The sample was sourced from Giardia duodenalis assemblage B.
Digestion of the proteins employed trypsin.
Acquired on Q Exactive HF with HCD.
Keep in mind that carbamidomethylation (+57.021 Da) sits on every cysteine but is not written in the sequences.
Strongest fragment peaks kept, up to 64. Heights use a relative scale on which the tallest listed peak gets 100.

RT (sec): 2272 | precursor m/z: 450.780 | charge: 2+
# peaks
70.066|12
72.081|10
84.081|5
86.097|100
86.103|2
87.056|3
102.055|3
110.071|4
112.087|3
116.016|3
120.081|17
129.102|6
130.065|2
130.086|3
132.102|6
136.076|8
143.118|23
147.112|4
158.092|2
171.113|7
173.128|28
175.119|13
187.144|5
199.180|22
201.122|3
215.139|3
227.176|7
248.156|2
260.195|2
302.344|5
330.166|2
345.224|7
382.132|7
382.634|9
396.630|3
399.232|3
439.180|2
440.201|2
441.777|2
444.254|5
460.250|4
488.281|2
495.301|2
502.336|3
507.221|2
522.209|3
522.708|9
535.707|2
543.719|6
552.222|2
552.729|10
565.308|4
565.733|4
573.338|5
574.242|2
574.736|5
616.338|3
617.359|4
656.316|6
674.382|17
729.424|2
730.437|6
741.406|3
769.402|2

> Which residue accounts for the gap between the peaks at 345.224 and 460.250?
With a residue mass of 115.027, aspartate (D) matches the gap of 115.026.

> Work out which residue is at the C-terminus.
That is arginine (R).

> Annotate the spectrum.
{"175.119": "y1 +R", "345.224": "y3 +GL", "460.250": "y4 +D", "573.338": "y5 +L", "674.382": "y6 +T", "227.176": "b2 +LL", "158.092": "y1-NH3", "199.180": "a2", "441.777": "parent-H2O++", "330.166": "internal-TLD", "86.097": "imm L/I", "112.087": "imm R-NH3"}

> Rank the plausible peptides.
LLTLDGLR, 0.99

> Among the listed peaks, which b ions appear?
b2.